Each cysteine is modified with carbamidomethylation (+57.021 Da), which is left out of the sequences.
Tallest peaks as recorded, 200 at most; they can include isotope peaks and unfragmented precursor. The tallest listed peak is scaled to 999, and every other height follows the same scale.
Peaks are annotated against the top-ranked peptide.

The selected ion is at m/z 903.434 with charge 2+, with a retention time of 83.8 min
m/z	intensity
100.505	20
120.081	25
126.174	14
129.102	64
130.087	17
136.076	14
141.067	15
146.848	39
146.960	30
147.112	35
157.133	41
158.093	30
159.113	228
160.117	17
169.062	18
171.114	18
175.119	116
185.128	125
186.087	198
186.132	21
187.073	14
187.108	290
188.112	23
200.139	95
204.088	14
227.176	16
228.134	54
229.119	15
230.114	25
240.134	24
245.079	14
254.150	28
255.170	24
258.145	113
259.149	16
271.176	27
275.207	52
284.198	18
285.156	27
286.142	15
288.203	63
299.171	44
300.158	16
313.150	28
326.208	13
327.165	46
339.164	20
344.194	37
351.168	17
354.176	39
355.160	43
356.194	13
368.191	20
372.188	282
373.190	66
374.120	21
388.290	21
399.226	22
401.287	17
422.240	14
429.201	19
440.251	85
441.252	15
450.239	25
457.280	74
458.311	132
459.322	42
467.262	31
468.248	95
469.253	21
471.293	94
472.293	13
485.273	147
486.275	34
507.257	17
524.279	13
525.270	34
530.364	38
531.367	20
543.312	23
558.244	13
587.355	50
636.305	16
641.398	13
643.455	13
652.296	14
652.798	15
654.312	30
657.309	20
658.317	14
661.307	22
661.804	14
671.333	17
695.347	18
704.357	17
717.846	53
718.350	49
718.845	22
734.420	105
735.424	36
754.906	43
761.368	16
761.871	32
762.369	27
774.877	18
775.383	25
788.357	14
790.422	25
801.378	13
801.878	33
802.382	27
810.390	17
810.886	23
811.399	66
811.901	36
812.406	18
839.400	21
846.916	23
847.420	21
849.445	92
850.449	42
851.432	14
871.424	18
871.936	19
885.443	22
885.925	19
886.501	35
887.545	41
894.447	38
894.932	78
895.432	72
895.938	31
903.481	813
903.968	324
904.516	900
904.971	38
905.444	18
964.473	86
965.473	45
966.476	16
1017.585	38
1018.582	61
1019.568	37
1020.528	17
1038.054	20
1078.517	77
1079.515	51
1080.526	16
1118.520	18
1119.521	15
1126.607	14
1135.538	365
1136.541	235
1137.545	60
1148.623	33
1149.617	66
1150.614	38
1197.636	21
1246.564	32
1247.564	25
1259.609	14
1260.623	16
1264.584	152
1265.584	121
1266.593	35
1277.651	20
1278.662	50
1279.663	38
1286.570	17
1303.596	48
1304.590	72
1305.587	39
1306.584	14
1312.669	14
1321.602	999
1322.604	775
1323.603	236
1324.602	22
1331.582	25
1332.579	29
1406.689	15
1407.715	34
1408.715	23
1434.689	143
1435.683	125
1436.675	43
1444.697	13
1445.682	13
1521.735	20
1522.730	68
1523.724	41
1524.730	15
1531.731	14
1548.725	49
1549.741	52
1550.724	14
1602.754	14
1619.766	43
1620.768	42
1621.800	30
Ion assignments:
175.119  y1 +R
288.203  y2 +I
401.287  y3 +L
458.311  y4 +G
587.355  y5 +E
734.420  y6 +F
849.445  y7 +D
964.473  y8 +D
1078.517  y9 +N
1135.538  y10 +G
1264.584  y11 +E
1321.602  y12 +G
661.307  y12++
1434.689  y13 +I
717.846  y13++
1548.725  y14 +N
1619.766  y15 +A
810.390  y15++
187.108  b2 +SV
258.145  b3 +A
372.188  b4 +N
485.273  b5 +I
671.333  b7 +GE
158.093  y1-NH3
271.176  y2-NH3
1118.520  y10-NH3
1246.564  y11-H2O
1303.596  y12-H2O
652.296  y12-H2O++
652.798  y12-NH3++
1602.754  y15-NH3
801.378  y15-H2O++
801.878  y15-NH3++
240.134  b3-H2O
354.176  b4-H2O
355.160  b4-NH3
467.262  b5-H2O
468.248  b5-NH3
524.279  b6-H2O
525.270  b6-NH3
654.312  b7-NH3
159.113  a2
344.194  a4
457.280  a5
894.932  precursor-NH3++
169.062  internal GE-H2O
171.114  internal VA
186.087  internal AN
187.073  internal GE
200.139  internal NI-CO
227.176  internal LI
228.134  internal NI
285.156  internal VAN
299.171  internal ANI
300.158  internal IGE
356.194  internal ANIG
120.081  imm. F
160.117  a2 isotope
188.112  b2 isotope
259.149  b3 isotope
373.190  b4 isotope
469.253  b5-NH3 isotope
486.275  b5 isotope
661.804  y12++ isotope
718.350  y13++ isotope
735.424  y6 isotope
802.382  y15-NH3++ isotope
810.886  y15++ isotope
850.449  y7 isotope
895.432  precursor-NH3++ isotope
895.938  precursor-NH3++ 2nd isotope
965.473  y8 isotope
966.476  y8 2nd isotope
1079.515  y9 isotope
1080.526  y9 2nd isotope
1119.521  y10-NH3 isotope
1136.541  y10 isotope
1137.545  y10 2nd isotope
1247.564  y11-H2O isotope
1265.584  y11 isotope
1266.593  y11 2nd isotope
1304.590  y12-H2O isotope
1305.587  y12-H2O 2nd isotope
1306.584  y12-H2O 3rd isotope
1322.604  y12 isotope
1323.603  y12 2nd isotope
1324.602  y12 3rd isotope
1435.683  y13 isotope
1436.675  y13 2nd isotope
1549.741  y14 isotope
1620.768  y15 isotope
Best match: SVANIGEGNDDFEGLIR
Confidence in the match: confident, 99%
PTMs: none
Matched intensity: 60%
Backbone bonds with an ion: 15 of 16
Measured neutral mass: 1804.853 Da
Apparently also in the isolation window: LAVDEEMMNEIAAIKK (2+), giving y1 147.112, b2 185.128, y2 275.207, b3 284.198, y3 388.290, b4 399.226, y5 530.364, b6 657.309, y10 1148.623, y11 1277.651, y13 1521.735

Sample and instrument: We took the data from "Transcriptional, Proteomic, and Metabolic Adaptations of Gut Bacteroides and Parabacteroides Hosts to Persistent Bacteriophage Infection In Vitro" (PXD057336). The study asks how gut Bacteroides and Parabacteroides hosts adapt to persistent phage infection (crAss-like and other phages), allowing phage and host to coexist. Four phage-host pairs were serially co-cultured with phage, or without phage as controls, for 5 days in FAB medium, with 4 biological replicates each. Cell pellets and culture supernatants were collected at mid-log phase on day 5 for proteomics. Digestion of the proteins employed trypsin. Instrument = Orbitrap Exploris 480; fragmentation = HCD.